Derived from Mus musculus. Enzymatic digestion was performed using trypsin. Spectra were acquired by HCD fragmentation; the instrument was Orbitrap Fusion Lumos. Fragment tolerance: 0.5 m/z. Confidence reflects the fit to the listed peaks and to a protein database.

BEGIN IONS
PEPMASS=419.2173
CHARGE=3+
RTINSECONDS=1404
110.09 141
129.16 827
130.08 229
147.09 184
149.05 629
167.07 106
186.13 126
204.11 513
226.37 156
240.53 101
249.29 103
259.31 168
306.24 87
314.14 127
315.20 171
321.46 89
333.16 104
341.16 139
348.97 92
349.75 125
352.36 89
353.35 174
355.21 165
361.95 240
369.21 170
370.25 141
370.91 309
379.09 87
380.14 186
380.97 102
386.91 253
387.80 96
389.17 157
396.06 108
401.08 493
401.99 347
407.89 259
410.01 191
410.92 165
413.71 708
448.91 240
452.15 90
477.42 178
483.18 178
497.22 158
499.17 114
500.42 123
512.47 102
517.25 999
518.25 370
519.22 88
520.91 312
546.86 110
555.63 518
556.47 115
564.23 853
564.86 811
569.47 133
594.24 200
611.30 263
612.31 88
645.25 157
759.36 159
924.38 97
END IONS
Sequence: KSSGHNKPSEGK, 99%
Calculated monoisotopic mass: 1254.6317 Da
Mass error: -1.3 ppm
Explained intensity: 45%
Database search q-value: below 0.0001
Protein: SPATS2-like protein (Spats2l, Q91WJ7)
Residues: 390-401
Taxon: Mus musculus
Observed mass: 1254.630 Da
Stretches of unproven order: P8-S9
Fragment matches:
| m/z | ion |
|---|---|
| 110.09 | immonium H |
| 129.16 | y(1)-H2O |
| 147.09 | y(1) |
| 186.13 | y(2)-H2O |
| 204.11 | y(2) |
| 249.29 | b(5)++ |
| 259.31 | y(5)++ |
| 306.24 | b(6)++ |
| 333.16 | y(3) |
| 380.14 | y(7)++ |
| 448.91 | y(8)++ |
| 477.42 | y(9)++ |
| 497.22 | b(5) |
| 517.25 | y(5) |
| 518.25 | y(5) iso1 |
| 520.91 | y(10)++ |
| 555.63 | b(11)++ |
| 564.23 | y(11)++ |
| 611.30 | b(6) |
| 612.31 | b(6) iso1 |
| 645.25 | y(6) |
| 759.36 | y(7) |